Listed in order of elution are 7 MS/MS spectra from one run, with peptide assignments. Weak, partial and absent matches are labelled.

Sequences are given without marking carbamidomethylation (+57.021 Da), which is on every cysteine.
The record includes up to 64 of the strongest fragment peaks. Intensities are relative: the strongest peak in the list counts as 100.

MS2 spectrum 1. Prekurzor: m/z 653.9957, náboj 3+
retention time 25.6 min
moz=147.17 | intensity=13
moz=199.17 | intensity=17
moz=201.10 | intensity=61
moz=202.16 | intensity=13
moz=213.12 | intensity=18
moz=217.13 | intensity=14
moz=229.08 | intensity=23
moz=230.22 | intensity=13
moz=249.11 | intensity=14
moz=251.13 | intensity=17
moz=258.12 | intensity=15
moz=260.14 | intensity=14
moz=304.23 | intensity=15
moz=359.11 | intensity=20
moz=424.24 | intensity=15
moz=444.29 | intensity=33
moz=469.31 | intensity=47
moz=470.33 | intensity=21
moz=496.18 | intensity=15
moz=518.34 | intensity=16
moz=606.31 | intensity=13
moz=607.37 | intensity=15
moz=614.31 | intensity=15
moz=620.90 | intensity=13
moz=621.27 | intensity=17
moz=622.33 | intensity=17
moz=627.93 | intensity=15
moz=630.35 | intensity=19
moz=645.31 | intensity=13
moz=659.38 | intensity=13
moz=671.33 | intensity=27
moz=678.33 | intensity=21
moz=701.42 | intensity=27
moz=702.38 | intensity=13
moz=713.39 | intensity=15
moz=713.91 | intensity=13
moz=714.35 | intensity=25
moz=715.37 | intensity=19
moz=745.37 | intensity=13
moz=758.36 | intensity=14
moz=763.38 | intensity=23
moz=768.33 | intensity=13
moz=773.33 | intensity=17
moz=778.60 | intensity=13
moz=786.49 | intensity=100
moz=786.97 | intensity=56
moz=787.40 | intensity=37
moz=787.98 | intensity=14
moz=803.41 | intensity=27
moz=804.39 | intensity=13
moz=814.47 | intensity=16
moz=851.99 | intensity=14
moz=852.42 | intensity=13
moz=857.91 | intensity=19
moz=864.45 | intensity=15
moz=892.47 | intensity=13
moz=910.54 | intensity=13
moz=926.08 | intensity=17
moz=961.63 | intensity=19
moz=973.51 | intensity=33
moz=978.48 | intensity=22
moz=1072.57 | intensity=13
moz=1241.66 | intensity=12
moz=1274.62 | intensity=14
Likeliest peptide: DLQTVETTVTVNYHPDK
Probability correct: 0.99
Mods: none
Formula: C85H134N22O31
Calculated mass: 1958.9585 Da
Organism: Nitrosopumilus maritimus
Order not shown by the fragments: D1-L2, Q3-E6, T10-V11, P15-D16
Assignments: [(147.17, "y1"), (359.11, "y3"), (496.18, "y4"), (659.38, "y5"), (773.33, "y6"), (973.51, "y8"), (1072.57, "y9"), (1274.62, "y11"), (229.08, "b2"), (201.10, "a2")]

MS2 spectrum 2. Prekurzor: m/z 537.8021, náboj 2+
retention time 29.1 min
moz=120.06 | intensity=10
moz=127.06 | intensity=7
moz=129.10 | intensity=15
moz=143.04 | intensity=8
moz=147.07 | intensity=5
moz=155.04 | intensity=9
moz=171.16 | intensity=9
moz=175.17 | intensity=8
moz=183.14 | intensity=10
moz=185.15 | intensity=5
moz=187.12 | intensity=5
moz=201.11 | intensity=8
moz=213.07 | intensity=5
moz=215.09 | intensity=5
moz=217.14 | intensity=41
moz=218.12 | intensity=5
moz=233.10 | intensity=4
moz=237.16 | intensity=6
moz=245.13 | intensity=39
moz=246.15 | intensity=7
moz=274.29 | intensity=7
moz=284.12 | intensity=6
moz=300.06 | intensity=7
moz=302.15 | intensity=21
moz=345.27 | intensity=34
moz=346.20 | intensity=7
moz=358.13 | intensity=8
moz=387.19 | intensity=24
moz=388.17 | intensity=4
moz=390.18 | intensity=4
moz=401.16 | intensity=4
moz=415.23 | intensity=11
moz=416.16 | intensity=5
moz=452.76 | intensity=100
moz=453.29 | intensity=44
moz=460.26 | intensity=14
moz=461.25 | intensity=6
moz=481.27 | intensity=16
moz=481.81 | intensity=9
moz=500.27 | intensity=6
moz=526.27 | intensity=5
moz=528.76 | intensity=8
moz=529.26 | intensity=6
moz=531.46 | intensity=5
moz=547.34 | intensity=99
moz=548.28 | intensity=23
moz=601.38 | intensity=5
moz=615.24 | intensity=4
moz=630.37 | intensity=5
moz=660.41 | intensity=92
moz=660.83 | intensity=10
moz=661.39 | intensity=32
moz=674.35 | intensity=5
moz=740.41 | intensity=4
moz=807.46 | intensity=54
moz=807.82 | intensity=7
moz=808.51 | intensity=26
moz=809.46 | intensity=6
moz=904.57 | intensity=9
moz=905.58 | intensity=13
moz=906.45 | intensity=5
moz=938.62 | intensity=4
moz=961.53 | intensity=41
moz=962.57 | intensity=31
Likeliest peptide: IGPFISDIGR
Probability correct: 0.99
Mods: none
Formula: C49H79N13O14
Calculated mass: 1073.5869 Da
Organism: Nitrosopumilus maritimus
Order not shown by the fragments: I8-G9
Assignments: [(175.17, "y1"), (345.27, "y3"), (460.26, "y4"), (547.34, "y5"), (274.29, "y5^2"), (660.41, "y6"), (807.46, "y7"), (904.57, "y8"), (452.76, "y8^2"), (961.53, "y9"), (481.27, "y9^2"), (171.16, "b2"), (415.23, "b4"), (615.24, "b6"), (215.09, "y2-17"), (143.04, "a2"), (387.19, "a4"), (528.76, "precursor-18^2"), (120.06, "imm F"), (548.28, "y5 iso1"), (962.57, "y9 iso1")]

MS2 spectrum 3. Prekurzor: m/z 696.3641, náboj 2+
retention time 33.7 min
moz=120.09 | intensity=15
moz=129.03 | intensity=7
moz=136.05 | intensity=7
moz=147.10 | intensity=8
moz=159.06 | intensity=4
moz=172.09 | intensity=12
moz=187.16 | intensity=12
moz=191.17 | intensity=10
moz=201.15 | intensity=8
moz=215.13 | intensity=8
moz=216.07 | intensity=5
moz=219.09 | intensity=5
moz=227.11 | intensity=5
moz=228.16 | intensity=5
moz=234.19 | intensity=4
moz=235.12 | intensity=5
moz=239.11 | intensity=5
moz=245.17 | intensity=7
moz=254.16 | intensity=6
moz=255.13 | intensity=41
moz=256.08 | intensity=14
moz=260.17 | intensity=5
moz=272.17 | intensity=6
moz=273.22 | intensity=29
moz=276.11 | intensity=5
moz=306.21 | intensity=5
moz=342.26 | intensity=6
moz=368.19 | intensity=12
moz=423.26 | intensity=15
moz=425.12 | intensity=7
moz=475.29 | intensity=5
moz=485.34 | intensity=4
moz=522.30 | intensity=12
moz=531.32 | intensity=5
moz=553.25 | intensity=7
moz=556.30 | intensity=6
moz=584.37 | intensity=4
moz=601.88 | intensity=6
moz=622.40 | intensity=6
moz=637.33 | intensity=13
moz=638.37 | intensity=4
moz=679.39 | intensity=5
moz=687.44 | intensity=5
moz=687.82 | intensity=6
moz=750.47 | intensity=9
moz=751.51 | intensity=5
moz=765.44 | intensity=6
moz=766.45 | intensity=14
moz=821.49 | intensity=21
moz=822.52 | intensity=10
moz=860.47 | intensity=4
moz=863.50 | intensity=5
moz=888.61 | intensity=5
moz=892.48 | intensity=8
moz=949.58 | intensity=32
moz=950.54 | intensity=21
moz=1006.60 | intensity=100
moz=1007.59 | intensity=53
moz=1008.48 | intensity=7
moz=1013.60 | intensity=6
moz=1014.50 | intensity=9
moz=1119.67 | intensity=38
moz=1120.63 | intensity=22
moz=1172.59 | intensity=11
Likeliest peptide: NGTLGGAALDVFEK
Probability correct: 0.99
Mods: none
Formula: C61H98N16O21
Calculated mass: 1390.7092 Da
Organism: Nitrosopumilus maritimus
Order not shown by the fragments: N1-G2
Assignments: [(147.10, "y1"), (276.11, "y2"), (423.26, "y3"), (522.30, "y4"), (637.33, "y5"), (750.47, "y6"), (821.49, "y7"), (892.48, "y8"), (949.58, "y9"), (475.29, "y9^2"), (1006.60, "y10"), (1119.67, "y11"), (172.09, "b2"), (273.22, "b3"), (255.13, "b3-18"), (368.19, "b4-18"), (553.25, "b7-18"), (245.17, "a3"), (687.44, "precursor-18^2"), (120.09, "imm F"), (638.37, "y5 iso1"), (751.51, "y6 iso1"), (822.52, "y7 iso1"), (950.54, "y9 iso1"), (1007.59, "y10 iso1"), (1120.63, "y11 iso1")]

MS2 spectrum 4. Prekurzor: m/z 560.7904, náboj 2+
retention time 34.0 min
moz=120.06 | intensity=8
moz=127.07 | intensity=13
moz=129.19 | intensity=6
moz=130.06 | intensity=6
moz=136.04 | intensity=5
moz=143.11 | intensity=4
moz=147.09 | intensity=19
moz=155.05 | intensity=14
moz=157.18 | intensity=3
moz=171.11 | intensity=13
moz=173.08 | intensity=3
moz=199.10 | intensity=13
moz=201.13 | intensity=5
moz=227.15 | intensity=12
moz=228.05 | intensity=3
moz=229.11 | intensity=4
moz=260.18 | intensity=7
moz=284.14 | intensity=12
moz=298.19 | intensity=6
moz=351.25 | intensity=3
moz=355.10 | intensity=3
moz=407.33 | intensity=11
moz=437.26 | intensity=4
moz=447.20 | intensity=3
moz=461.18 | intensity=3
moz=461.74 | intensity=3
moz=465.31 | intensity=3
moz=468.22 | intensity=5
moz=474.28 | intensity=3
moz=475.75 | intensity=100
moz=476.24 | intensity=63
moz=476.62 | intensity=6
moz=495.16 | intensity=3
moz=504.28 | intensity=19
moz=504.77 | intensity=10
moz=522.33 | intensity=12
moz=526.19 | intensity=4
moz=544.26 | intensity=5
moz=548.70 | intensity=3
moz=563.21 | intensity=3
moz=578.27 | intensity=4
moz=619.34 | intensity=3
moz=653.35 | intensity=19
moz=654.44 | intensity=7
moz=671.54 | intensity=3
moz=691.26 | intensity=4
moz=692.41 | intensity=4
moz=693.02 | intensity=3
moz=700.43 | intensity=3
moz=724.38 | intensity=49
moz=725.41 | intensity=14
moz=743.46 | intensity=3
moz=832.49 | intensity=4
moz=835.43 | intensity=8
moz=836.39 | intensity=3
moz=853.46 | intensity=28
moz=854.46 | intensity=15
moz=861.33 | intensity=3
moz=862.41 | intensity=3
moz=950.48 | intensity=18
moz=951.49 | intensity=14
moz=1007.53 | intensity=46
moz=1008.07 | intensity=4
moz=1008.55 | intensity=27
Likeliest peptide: IGPEAMDFLK
Probability correct: 0.99
Mods: none
Formula: C51H81N11O15S
Calculated mass: 1119.5634 Da
Organism: Nitrosopumilus maritimus
Order not shown by the fragments: none
Assignments: [(147.09, "y1"), (260.18, "y2"), (407.33, "y3"), (522.33, "y4"), (653.35, "y5"), (724.38, "y6"), (853.46, "y7"), (950.48, "y8"), (475.75, "y8^2"), (1007.53, "y9"), (171.11, "b2"), (468.22, "b5"), (861.33, "b8"), (129.19, "y1-18"), (835.43, "y7-18"), (143.11, "a2"), (504.28, "y4-18 or y9^2"), (120.06, "imm F"), (654.44, "y5 iso1"), (725.41, "y6 iso1"), (854.46, "y7 iso1")]

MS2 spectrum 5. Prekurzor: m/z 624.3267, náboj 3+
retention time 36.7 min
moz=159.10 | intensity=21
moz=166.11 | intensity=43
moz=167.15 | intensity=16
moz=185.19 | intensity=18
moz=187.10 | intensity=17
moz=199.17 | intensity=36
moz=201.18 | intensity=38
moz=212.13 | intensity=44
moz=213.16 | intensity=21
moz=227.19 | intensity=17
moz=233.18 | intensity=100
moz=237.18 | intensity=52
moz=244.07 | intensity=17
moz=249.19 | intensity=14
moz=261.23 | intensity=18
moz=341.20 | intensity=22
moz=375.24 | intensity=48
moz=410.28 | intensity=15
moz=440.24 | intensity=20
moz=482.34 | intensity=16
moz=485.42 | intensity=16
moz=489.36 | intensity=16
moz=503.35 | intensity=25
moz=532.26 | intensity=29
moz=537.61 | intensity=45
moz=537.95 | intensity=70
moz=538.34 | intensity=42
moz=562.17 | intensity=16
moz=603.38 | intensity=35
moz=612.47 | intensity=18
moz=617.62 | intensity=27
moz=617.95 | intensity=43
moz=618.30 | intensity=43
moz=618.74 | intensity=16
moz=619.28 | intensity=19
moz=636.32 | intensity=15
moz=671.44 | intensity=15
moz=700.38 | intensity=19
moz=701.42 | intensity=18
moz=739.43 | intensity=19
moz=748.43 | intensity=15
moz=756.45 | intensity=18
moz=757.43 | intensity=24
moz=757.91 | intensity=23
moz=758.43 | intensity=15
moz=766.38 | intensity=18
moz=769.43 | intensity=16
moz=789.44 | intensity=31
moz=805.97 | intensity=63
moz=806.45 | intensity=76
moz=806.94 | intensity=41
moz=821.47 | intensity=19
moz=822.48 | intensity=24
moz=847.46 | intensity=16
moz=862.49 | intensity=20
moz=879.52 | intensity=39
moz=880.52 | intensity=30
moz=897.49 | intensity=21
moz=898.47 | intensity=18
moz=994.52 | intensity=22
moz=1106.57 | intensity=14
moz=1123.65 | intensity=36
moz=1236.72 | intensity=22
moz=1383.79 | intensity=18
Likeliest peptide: FLPNYIEFTDKLNEK
Probability correct: 0.99
Mods: none
Formula: C88H131N19O26
Calculated mass: 1869.9513 Da
Organism: Nitrosopumilus maritimus
Order not shown by the fragments: T9-K11, L12-K15
Assignments: [(503.35, "y4"), (847.46, "y7"), (994.52, "y8"), (1123.65, "y9"), (562.17, "y9^2"), (375.24, "y9^3"), (1236.72, "y10"), (700.38, "y11^2"), (757.43, "y12^2"), (805.97, "y13^2"), (537.95, "y13^3"), (862.49, "y14^2"), (261.23, "b2"), (748.43, "b6"), (1106.57, "y9-17"), (789.44, "b13-18^2"), (233.18, "a2")]

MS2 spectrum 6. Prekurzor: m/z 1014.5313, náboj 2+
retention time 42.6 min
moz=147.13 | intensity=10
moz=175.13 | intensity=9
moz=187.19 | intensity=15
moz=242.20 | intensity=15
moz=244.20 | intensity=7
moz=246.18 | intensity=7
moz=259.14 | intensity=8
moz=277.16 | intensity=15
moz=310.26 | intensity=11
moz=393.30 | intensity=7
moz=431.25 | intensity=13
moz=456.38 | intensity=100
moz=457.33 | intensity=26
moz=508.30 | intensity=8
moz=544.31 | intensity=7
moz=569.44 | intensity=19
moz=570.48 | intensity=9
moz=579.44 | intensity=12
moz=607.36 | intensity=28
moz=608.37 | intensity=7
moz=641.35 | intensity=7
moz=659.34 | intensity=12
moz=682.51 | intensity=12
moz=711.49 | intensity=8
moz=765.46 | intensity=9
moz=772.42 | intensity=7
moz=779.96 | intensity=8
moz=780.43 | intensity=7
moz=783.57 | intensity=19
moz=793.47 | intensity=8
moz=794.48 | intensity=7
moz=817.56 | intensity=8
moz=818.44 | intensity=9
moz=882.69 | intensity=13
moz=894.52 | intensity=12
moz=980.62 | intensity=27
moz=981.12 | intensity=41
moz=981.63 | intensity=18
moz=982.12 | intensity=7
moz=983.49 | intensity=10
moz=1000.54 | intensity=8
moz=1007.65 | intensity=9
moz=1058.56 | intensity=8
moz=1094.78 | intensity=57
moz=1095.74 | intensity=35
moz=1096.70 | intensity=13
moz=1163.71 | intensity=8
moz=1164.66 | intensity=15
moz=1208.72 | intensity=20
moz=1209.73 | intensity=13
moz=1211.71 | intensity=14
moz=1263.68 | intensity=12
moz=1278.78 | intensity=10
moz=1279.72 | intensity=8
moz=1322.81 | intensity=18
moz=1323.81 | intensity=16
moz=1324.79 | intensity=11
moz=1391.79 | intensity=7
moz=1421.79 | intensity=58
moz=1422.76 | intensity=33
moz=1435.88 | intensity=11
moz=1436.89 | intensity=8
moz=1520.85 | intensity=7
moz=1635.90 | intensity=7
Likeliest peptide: LQVEHPISEMVSGLDFVK
Probability correct: 0.99
Mods: none
Formula: C91H146N22O28S
Calculated mass: 2027.0398 Da
Organism: Nitrosopumilus maritimus
Order not shown by the fragments: L1-Q2, V3-E4, P6-I7, S8-M10, S12-L14
Assignments: [(147.13, "y1"), (246.18, "y2"), (393.30, "y3"), (508.30, "y4"), (765.46, "y7"), (1211.71, "y11"), (1421.79, "y13"), (711.49, "y13^2"), (779.96, "y14^2"), (242.20, "b2"), (607.36, "b5"), (817.56, "b7"), (1164.66, "b10"), (1263.68, "b11"), (1520.85, "b14"), (1635.90, "b15"), (818.44, "b15^2"), (579.44, "a5"), (608.37, "b5 iso1"), (1422.76, "y13 iso1")]

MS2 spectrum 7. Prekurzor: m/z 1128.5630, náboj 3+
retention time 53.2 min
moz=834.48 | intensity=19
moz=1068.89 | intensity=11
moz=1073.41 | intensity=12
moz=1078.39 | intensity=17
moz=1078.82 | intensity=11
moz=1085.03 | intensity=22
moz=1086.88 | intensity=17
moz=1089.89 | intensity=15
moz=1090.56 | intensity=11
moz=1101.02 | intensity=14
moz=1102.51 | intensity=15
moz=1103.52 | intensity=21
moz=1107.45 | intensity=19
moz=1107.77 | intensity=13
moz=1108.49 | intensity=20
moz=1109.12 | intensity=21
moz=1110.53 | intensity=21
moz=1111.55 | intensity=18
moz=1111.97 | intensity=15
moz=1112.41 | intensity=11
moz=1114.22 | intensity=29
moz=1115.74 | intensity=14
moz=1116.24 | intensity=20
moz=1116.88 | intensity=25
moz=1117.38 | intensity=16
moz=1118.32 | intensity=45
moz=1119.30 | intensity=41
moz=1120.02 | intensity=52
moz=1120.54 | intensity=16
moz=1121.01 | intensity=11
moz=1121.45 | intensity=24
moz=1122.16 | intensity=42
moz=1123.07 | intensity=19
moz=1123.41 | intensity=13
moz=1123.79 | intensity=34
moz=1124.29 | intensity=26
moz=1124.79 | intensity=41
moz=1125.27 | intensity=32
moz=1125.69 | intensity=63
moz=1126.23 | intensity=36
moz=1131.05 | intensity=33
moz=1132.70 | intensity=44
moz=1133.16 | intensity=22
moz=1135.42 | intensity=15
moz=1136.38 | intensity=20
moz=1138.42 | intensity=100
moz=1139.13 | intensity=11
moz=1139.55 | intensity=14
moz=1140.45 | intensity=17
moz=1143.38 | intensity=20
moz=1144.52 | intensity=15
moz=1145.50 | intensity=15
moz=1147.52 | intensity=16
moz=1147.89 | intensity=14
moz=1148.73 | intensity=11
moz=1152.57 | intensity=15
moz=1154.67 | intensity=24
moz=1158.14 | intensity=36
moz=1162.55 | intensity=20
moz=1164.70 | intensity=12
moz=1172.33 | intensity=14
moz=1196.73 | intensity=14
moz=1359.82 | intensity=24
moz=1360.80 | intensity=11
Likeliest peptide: WNWVDDAPALVEGEEVDVPITTIPVSVTM(+15.99)GK
Probability correct: 0.60
Assignments: [(834.48, "y8"), (1359.82, "y13"), (1118.32, "b20^2"), (1360.80, "y13 iso1")]

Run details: Derived from Nitrosopumilus maritimus SCM1. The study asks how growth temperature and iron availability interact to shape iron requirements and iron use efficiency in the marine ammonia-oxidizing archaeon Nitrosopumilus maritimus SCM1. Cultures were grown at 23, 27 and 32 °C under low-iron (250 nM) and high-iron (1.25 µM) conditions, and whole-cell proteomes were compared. Recorded for this sample: strain: SCM1; material: whole cells; medium: trace metal clean medium with 1 mM ammonia. The digesting enzyme was trypsin. The instrument in this experiment was Orbitrap Fusion. MS2 resolution: low (0.5 m/z tolerance).